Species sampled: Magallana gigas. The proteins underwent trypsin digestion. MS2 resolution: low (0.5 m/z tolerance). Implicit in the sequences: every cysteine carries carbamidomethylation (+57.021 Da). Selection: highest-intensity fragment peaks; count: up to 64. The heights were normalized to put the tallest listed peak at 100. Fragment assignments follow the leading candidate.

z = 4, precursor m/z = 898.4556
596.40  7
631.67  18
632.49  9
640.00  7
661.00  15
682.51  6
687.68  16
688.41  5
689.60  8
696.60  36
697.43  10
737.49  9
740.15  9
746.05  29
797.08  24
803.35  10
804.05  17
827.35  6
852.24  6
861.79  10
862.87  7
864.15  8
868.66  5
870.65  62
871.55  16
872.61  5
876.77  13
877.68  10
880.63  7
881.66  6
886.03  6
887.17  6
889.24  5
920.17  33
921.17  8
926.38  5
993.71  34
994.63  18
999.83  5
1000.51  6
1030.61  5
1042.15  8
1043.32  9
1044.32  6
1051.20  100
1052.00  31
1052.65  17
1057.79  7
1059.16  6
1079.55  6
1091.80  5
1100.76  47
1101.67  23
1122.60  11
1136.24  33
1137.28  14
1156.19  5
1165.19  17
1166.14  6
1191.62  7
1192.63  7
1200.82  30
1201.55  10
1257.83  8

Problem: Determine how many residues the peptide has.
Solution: 31 amino acid residues.

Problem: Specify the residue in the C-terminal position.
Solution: Lysine, K.

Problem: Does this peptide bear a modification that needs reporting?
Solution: None to report.

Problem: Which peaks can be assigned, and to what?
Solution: 740.15 (y13 2+), 797.08 (y14 2+), 870.65 (y15 2+), 920.17 (y16 2+), 993.71 (y17 2+), 1051.20 (y18 2+), 1136.24 (y20 2+), 1200.82 (y21 2+), 1122.60 (y29 3+), 1191.62 (b10), 661.00 (b11 2+), 746.05 (b13 2+), 803.35 (b14 2+), 876.77 (b15 2+), 1165.19 (b20 2+), 1042.15 (y18-H2O 2+), 696.60 (b12 2+ or y12 2+), 1100.76 (y19 2+ or b19 2+), 1192.63 (b10 isotope)

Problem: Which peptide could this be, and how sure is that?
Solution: LLDNHGWNQLEAVDFVFNSEPHIVNQLLSNK
Estimated probability: 0.98

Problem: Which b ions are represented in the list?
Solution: b10, b11, b13, b14, b15 and b20.

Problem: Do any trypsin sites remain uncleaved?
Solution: Zero.

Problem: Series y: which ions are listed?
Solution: y13, y14, y15, y16, y17, y18, y20, y21 and y29.